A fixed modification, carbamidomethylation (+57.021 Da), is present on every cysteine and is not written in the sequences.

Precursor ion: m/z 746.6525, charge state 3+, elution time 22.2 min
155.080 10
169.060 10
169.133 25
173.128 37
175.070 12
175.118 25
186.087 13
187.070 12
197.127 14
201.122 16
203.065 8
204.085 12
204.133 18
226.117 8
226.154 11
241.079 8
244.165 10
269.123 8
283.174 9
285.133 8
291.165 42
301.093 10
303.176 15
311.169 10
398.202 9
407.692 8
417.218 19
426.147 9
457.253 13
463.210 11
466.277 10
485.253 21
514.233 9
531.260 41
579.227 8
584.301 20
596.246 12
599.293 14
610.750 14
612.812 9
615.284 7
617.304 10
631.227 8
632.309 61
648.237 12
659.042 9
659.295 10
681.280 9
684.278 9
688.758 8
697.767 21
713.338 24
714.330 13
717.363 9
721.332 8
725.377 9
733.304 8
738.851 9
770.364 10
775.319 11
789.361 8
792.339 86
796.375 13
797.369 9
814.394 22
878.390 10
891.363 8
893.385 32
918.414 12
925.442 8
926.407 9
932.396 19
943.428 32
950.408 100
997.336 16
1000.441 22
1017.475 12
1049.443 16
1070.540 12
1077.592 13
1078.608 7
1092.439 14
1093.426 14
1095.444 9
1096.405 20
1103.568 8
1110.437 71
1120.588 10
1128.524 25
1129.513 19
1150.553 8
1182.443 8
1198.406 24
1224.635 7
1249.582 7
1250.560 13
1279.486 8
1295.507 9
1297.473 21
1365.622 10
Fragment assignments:
* 169.060 = internal EG-H2O
* 173.128 = a2
* 175.118 = y1
* 186.087 = internal GQ
* 187.070 = internal EG
* 201.122 = b2
* 285.133 = internal FH
* 303.176 = y2
* 407.692 = b7++
* 417.218 = y3
* 457.253 = a4
* 463.210 = b8-H2O++
* 485.253 = b4
* 514.233 = y4-NH3
* 531.260 = y4
* 599.293 = b5
* 610.750 = y10-H2O++
* 615.284 = y5-NH3
* 632.309 = y5
* 713.338 = b6
* 775.319 = y6-NH3
* 792.339 = y6
* 796.375 = b7-H2O
* 797.369 = b7-NH3
* 814.394 = b7
* 893.385 = y7
* 926.407 = b8-NH3
* 932.396 = y8-H2O
* 943.428 = b8
* 950.408 = y8
* 1000.441 = b9
* 1092.439 = y9-H2O
* 1093.426 = y9-NH3
* 1110.437 = y9
* 1128.524 = b10
* 1295.507 = y11
Likeliest peptide: SLFHNNTEGQCGTCTNNQR
Assignment confidence: secure
Modified residues: only the fixed ones
Mass error: +0.8 ppm
Matched intensity: 54%
Bond coverage: 16 of 18
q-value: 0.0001
Protein: Mucin-5B (MUC5B, Q9HC84)
Position in protein: 5211-5229
Organism: Homo sapiens
Peptide ends: one end was not made by the enzyme

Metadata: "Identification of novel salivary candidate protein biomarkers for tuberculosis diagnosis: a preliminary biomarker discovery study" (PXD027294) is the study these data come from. Taxon: Homo sapiens. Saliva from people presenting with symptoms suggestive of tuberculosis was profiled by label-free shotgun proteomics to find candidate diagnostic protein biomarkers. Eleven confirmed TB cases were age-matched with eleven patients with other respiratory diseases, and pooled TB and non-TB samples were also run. Experimental condition: material: saliva. Protein cleavage by trypsin. Instrument = Q Exactive; fragmentation = HCD.